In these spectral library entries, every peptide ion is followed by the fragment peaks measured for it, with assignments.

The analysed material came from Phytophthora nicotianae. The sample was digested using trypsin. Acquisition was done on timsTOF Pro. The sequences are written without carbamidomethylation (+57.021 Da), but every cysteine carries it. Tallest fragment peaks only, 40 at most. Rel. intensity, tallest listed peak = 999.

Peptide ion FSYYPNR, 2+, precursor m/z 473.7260
207.117|11
223.110|11
235.111|21 = b2
299.141|25
368.206|13 = y3-H2O
369.190|56 = y3-NH3
380.161|72 = b3-H2O
386.217|317 = y3
398.177|20 = b3
532.251|36 = y4-NH3
533.246|15
549.280|467 = y4
695.319|25 = y5-NH3
712.344|912 = y5
749.355|12
764.378|19
781.362|122 = y6-H2O
799.376|999 = y6
809.362|61
928.436|11
946.466|11
Probability: 0.99

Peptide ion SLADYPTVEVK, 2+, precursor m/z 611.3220
267.087|52
387.199|89
406.723|38
427.157|37
427.725|42
474.294|50 = y4
480.725|55
501.299|39
522.257|72 = a5
527.279|43
533.274|43
550.250|60 = b5
590.263|57
593.764|76
603.316|97
614.443|36
672.394|999 = y6
707.390|86
715.432|82
728.477|52
756.462|77
805.453|57
818.399|38
830.498|56
832.469|42
835.448|487 = y7
856.564|66
878.449|188
936.530|66
950.494|457 = y8
979.480|49
987.462|38
1003.502|170 = y9-H2O
1021.523|910 = y9
1024.520|47
1035.567|36
1050.488|70
1221.617|200
1224.510|49
1515.754|54
Probability: 0.99

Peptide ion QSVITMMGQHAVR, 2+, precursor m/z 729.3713
298.145|12 = b3-NH3
315.168|25 = b3
383.239|12
410.235|13 = b4-H2O
428.252|10 = b4
482.287|27 = y4
494.268|19
511.263|33
515.749|22 = y9++
529.303|23 = b5
593.300|12
625.309|26
643.318|20 = b6-NH3
660.336|21 = b6
665.847|13
667.365|149 = y6
721.860|42
798.407|137 = y7
929.452|118 = y8
1030.498|307 = y9
1113.512|10 = b10
1143.579|194 = y10
1242.651|82 = y11
1329.674|34 = y12
1422.699|29
1439.715|455
1443.239|10
1457.738|999 = precursor
Probability: 0.99

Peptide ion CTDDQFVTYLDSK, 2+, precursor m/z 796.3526
349.172|32 = y3
462.253|61 = y4
492.142|54 = b4
602.177|14 = b5-H2O
619.279|17
620.204|84 = b5
625.324|93 = y5
687.311|20
715.307|16
724.344|30
726.370|204 = y6
733.339|39
746.357|15
750.249|58 = b6-NH3
767.267|51 = b6
787.347|58 = precursor-H2O++
787.886|86
825.436|143 = y7
838.341|20 = a7
846.421|54
848.325|22 = b7-H2O
866.340|70 = b7
950.388|39
967.373|16 = b8
972.506|164 = y8
982.474|15
1100.560|46 = y9
1106.579|20
1130.431|14 = b9
1215.590|22 = y10
1243.539|19 = b10
1281.554|31
1330.623|86 = y11
1490.736|35
1555.657|31
1575.767|182
1589.750|295
1591.698|999 = precursor
1592.007|24
1594.785|184
Probability: 0.99

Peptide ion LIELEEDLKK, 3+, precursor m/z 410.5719
199.181|46 = a2
329.228|38
354.164|35
356.225|39 = b3
358.172|53
370.279|39
374.124|68 = internal-EED
381.210|48 = y6++
388.296|90 = y3
437.753|97 = y7++
469.189|45
484.762|173
486.264|80 = internal-EDLK
493.765|218 = y8-NH3++
502.274|90 = y8++
503.321|134 = y4
547.094|42
558.814|148 = y9++
564.310|42
572.294|53
598.238|111
601.295|35
614.352|95 = y5-H2O
617.244|51
618.353|81
622.247|38
632.373|133 = y5
639.210|36
725.375|72
743.395|268 = y6-H2O
746.395|84
761.409|999 = y6
821.372|45
857.480|45 = y7-NH3
874.494|650 = y7
878.789|52
985.526|533 = y8-H2O
988.533|46
1003.542|244 = y8
1013.515|37
Probability: 0.99